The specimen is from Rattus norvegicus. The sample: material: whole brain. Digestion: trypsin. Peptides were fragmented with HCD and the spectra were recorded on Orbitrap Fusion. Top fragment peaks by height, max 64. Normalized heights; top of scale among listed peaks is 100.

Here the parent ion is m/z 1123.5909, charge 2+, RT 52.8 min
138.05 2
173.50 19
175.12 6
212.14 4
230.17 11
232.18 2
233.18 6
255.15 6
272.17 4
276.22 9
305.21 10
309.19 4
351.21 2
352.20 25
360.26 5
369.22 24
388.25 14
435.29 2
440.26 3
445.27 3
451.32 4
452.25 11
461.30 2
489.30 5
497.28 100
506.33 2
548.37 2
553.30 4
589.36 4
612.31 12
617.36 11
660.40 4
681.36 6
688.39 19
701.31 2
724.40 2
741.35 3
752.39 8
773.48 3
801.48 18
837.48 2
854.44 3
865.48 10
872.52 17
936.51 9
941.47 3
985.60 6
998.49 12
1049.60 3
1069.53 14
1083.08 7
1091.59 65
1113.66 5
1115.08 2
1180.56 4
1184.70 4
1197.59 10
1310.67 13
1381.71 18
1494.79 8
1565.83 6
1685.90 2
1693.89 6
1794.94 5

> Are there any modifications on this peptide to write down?
Yes. To report: a TMTpro tag on the N-terminus and oxidation on M1.

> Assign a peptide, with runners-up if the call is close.
(+304.21)-M(+15.99)TQALALQAGSLEDGAPPR
Chance of being right: 99%

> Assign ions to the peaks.
y1	175.12
y2-NH3	255.15
y2	272.17
whole tag	305.21
y3-H2O	351.21
y3-NH3	352.20
y3	369.22
y4	440.26
b1	452.25
b2-CH4SO	489.30
y5	497.28
b2	553.30
y6	612.31
b3-CH4SO	617.36
b3	681.36
b4-CH4SO	688.39
a4	724.40
y7	741.35
b4	752.39
b5-CH4SO	801.48
a5	837.48
y8	854.44
b5	865.48
b6-CH4SO	872.52
b6	936.51
y9	941.47
b7-CH4SO	985.60
y10	998.49
b7	1049.60
y11	1069.53
parent-CH4SO^2	1091.59
b8-CH4SO	1113.66
parent-NH3^2	1115.08
y12-NH3	1180.56
b9-CH4SO	1184.70
y12	1197.59
y13	1310.67
y14	1381.71
y15	1494.79
y16	1565.83
b14-CH4SO	1685.90
y17	1693.89
y18	1794.94